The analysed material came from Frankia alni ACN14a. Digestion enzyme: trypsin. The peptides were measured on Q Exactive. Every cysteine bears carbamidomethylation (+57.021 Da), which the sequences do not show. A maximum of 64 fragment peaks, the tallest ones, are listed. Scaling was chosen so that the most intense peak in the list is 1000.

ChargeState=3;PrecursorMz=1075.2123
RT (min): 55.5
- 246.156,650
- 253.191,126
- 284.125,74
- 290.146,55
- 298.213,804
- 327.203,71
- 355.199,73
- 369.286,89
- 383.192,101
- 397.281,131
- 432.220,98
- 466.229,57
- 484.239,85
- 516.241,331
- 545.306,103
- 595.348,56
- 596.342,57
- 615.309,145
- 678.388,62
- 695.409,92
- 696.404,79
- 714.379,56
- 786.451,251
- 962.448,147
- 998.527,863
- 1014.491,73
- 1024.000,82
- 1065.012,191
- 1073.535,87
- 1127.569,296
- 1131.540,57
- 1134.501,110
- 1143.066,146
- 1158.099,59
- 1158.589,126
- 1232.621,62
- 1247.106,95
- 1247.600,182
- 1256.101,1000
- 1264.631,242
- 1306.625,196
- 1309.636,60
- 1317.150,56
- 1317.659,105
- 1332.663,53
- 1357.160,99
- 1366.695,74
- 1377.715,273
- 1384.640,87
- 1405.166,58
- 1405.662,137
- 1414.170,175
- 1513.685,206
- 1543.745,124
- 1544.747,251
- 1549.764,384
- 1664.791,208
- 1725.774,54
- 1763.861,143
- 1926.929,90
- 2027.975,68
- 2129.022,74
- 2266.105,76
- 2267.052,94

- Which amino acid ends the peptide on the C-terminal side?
  That is arginine (R).

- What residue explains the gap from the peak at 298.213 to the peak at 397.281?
  Peak-to-peak difference 99.068; matches valine (V), residue mass 99.068.

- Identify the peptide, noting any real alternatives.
  ALLVNTTPEGVTTYVDGDLHEPDQIIADAR
Confidence in the match: near certain
Also possible: none close

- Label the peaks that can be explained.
  246.16  y2 +AR
432.22  y4 +AD
545.31  y5 +I
786.45  y7 +QI
998.53  y9 +PD
1127.57  y10 +E
1264.63  y11 +H
1377.72  y12 +L
1549.76  y14 +GD
1664.79  y15 +D
1763.86  y16 +V
1926.93  y17 +Y
2027.98  y18 +T
1014.49  y18^2+
2129.02  y19 +T
1065.01  y19^2+
1143.07  y21^2+ +GV
1256.10  y23^2+ +PE
1306.63  y24^2+ +T
1357.16  y25^2+ +T
1414.17  y26^2+ +N
298.21  b3 +ALL
397.28  b4 +V
1247.60  y11-17
1247.11  y23-18^2+
1405.17  y26-18^2+
1405.66  y26-17^2+
595.35  b6-17
695.41  b7-18
696.40  b7-17
369.29  a4
284.13  int PEG
327.20  int LVN
383.19  int PEGV
484.24  int PEGVT

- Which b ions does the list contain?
  b3 and b4.

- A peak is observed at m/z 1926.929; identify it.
  m/z 1926.929, ion y17, the last 17 residues (YVDGDLHEPDQIIADAR), charge 1+.